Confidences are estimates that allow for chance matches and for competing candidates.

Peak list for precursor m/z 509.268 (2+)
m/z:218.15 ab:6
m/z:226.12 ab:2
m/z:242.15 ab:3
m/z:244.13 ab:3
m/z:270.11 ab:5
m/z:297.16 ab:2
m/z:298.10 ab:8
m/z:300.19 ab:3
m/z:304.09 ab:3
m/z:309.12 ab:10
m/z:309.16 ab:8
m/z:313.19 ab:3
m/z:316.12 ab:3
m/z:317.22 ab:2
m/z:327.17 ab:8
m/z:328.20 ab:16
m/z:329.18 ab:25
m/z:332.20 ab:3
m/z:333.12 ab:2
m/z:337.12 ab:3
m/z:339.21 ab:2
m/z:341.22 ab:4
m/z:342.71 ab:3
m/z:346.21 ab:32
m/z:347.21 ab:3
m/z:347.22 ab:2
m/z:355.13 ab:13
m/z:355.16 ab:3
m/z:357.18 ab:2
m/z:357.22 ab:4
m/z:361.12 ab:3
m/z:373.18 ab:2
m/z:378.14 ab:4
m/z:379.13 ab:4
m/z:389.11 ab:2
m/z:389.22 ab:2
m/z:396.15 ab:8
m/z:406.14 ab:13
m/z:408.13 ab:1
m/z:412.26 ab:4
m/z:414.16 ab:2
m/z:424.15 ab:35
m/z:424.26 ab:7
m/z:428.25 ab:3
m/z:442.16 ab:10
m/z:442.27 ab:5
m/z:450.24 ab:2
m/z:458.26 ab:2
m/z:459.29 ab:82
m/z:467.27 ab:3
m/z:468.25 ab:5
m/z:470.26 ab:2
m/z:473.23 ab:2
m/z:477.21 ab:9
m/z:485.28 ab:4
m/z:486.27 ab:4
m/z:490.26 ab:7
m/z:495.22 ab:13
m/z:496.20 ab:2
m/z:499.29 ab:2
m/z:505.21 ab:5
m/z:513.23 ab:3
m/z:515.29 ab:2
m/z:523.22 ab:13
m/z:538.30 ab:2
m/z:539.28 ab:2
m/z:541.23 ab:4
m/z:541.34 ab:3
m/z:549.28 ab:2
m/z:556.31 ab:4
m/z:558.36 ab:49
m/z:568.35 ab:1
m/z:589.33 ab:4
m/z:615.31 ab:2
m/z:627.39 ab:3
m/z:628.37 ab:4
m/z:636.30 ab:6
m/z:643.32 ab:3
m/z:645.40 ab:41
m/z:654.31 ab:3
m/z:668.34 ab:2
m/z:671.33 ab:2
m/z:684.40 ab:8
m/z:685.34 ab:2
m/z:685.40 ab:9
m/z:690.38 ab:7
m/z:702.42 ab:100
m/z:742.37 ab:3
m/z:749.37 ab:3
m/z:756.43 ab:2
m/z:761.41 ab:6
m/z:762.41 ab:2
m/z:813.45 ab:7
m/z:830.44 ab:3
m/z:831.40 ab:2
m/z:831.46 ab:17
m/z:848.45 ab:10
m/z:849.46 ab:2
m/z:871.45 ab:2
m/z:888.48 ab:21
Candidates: {"EGEGSVLQAK": "very strong, 99%"}
Mods: none
Chemical formula: C42H72N12O17
Theoretical neutral mass: 1016.5138 Da
Intensity explained: 63%
Cleavages seen: 8 of 9
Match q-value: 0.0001
Species: Homo sapiens
Observed mass: 1016.521 Da
Termini: one end was not made by the enzyme
Order not shown by the fragments: A9-K10
Labelled peaks: {"y2": 218.15, "internal-LQ": 242.15, "b3-H2O": 298.10, "internal-SVL": 300.19, "internal-LQA": 313.19, "b3": 316.12, "y3-H2O": 328.20, "y3-NH3": 329.18, "internal-VLQ": 341.22, "y7-H2O++": 342.71, "y3": 346.21, "b4-H2O": 355.13, "internal-GSVL": 357.22, "internal-EGSV": 373.18, "internal-VLQA": 412.26, "internal-SVLQ": 428.25, "b5-H2O": 442.16, "y4-NH3": 442.27, "y4": 459.29, "b6-H2O": 541.23, "y5-NH3": 541.34, "y5": 558.36, "y6-H2O": 627.39, "y6-NH3": 628.37, "y6": 645.40, "b7-H2O": 654.31, "y7-H2O": 684.40, "y7-NH3": 685.40, "y7": 702.42, "y8-H2O": 813.45, "y8": 831.46, "y9-NH3": 871.45, "y9": 888.48}

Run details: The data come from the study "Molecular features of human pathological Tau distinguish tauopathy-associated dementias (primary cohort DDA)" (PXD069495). The sample comes from Homo sapiens. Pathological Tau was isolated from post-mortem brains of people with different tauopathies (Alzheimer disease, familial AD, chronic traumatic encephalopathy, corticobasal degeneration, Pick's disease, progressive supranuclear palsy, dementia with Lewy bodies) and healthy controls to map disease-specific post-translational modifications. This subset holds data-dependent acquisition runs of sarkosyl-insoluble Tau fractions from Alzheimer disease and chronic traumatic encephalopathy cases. Recorded for this sample: material: cerebral cortex; clinical group: Alzheimer disease; extract: sarkosyl-insoluble fraction. The proteins had been digested by trypsin. Instrument | timsTOF Pro.